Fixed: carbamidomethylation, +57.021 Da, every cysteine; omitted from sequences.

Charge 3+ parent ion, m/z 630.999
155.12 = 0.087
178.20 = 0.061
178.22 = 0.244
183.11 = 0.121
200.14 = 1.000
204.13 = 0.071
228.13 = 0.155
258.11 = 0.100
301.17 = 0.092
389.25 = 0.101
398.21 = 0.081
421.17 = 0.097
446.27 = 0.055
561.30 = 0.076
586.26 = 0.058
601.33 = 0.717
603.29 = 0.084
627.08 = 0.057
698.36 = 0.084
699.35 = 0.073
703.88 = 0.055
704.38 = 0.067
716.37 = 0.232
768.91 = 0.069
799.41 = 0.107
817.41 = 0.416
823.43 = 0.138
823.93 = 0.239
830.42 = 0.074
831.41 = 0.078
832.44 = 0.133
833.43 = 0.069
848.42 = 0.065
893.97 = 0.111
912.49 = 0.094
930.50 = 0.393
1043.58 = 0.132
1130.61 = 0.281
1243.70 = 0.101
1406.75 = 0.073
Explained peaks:
204.13: y_2
389.25: y_4
601.33: y_6
301.17: y_6²⁺
716.37: y_7
817.41: y_8
930.50: y_9
1043.58: y_10
1130.61: y_11
1243.70: y_12
1406.75: y_13
703.88: y_13²⁺
832.44: y_15²⁺
228.13: b_2
848.42: b_7
698.36: y_7-H2O
699.35: y_7-NH3
799.41: y_8-H2O
912.49: y_9-H2O
823.43: y_15-H2O²⁺
823.93: y_15-NH3²⁺
830.42: b_7-H2O
831.41: b_7-NH3
200.14: a_2
258.11: int. QE
398.21: int. PDGK
421.17: int. QEY
704.38: y_13²⁺ M+1
Proposed peptide: NIQEYLSILTDPDGKGK
Estimated confidence: secure
Modified residues: none | Explained intensity: 83% | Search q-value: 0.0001 | Residues the ladder does not order: N1-I2, Q3-E4, P12-D13, G14-K15, G16-K17

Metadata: This sample is of Macaca mulatta origin. The sample: material: depleted plasma; health: cortical injury of primary motor cortex; time: 14 days after injury (before second infusion). Protein digestion was performed with trypsin. Instrument: Orbitrap Fusion Lumos (fragmentation by HCD).